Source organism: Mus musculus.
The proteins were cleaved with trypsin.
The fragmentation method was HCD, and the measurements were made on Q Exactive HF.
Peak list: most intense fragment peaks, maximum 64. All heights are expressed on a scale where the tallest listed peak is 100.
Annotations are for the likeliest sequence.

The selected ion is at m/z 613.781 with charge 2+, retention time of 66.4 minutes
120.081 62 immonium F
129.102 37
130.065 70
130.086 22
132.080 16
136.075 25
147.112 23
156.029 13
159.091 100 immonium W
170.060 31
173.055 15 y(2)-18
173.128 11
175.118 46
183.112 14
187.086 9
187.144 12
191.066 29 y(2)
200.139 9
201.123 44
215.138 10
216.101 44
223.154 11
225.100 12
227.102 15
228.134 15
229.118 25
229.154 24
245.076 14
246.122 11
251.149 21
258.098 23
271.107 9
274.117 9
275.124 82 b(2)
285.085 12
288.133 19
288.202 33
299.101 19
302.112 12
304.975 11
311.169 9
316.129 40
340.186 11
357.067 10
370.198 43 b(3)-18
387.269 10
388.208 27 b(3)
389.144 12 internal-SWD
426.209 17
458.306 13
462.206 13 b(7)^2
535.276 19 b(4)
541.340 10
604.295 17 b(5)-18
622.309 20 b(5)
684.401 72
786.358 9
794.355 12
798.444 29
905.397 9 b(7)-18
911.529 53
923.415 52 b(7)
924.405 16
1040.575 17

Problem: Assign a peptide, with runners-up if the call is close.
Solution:
- HHLFSWDIDG (firm, 99%)

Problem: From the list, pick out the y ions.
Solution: y2.

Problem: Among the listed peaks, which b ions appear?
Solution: b2, b3, b4, b5 and b7.

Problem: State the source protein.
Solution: Small G protein signaling modulator 3 (Sgsm3, Q8VCZ6), residues 741 to 750.

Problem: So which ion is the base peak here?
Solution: Peak at m/z 159.091, assigned immonium W: the immonium ion of tryptophan.